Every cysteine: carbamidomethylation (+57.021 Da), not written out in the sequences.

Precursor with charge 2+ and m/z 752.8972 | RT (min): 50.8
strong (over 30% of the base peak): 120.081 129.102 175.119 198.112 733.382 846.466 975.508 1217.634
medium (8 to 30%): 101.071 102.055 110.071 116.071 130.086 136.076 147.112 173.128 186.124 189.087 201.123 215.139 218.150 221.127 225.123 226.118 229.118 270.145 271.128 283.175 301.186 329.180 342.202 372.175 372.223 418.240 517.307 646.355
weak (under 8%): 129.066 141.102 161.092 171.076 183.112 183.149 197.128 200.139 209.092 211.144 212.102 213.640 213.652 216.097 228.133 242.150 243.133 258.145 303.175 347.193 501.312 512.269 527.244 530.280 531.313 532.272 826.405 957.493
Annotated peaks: 175.119 = y1, 418.240 = y4, 517.307 = y5, 646.355 = y6, 733.382 = y7, 846.466 = y8, 975.508 = y9, 1217.634 = y10, 189.087 = b2, 530.280 = b4, 957.493 = y9-H2O, 171.076 = b2-H2O, 270.145 = b3-H2O, 512.269 = b4-H2O, 161.092 = a2, 102.055 = imm. E
Putative peptide: TSVK[+114.0317]ELSEVGSVR [0.90]
PTMs: glutarylation on K4
Molecular formula: C63H109N17O25
Theoretical neutral mass: 1503.7781 Da
Error: +1.2 ppm
Matched intensity: 37%
Bond coverage: 9 of 12
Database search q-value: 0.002
Precursor neutral mass: 1503.780 Da
Residues whose order the peaks leave open: T1-S2, G10-V12

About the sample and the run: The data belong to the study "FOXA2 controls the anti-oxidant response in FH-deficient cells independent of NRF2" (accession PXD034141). The sample was sourced from Mus musculus. Experimental condition: strain: Fh1-/- clone 1 cell line; material: cells; genotype: Fh1 knockout; time: 48 hours culture; extract: RIME immunoprecipitation, on-bead tryptic digest. Protein digestion was performed with trypsin. For these measurements the instrument was Q Exactive HF and fragmentation was done by HCD.